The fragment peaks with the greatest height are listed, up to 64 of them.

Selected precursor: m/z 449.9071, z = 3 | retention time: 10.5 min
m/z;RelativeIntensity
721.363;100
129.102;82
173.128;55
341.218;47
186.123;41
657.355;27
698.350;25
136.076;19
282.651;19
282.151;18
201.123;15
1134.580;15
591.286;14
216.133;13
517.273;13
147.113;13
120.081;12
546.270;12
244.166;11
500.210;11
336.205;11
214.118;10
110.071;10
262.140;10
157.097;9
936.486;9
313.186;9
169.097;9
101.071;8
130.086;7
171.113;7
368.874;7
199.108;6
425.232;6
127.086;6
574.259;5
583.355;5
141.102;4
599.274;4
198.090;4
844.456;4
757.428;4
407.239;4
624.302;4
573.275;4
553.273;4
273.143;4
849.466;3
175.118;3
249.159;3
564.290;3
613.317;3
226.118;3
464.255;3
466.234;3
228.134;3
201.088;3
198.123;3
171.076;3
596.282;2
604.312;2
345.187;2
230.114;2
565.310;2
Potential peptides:
1. NVTPSKPASSGFR: very high
Mods: none | Formula: C58H94N18O19 | Mass error: +3.9 ppm | Share of listed intensity explained: 30% | Source protein: Myosin class II heavy chain (SMACR_05260, A0A8S8ZPH4) | Protein's organism: Sordaria macrospora | Precursor neutral mass: 1346.699 Da | Order not shown by the fragments: N1-V2, S10-F12
Identified fragments: 175.118 (y1), 466.234 (y4), 553.273 (y5), 624.302 (y6), 721.363 (y7), 849.466 (y8), 425.232 (y8++), 936.486 (y9), 517.273 (y10++), 345.187 (y10+++), 1134.580 (y11), 214.118 (b2), 186.123 (a2), 313.186 (int PSK), 120.081 (imm F)

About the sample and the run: The sample was prepared from Sordaria macrospora. Conditions of this sample: strain: R19027 (wild type); genotype: wild type; genome: PRJNA391581; material: mycelium; time: 7 days; medium: BMM liquid medium; method: trypsin digestion, pH 8. Peptides were generated by digestion with trypsin.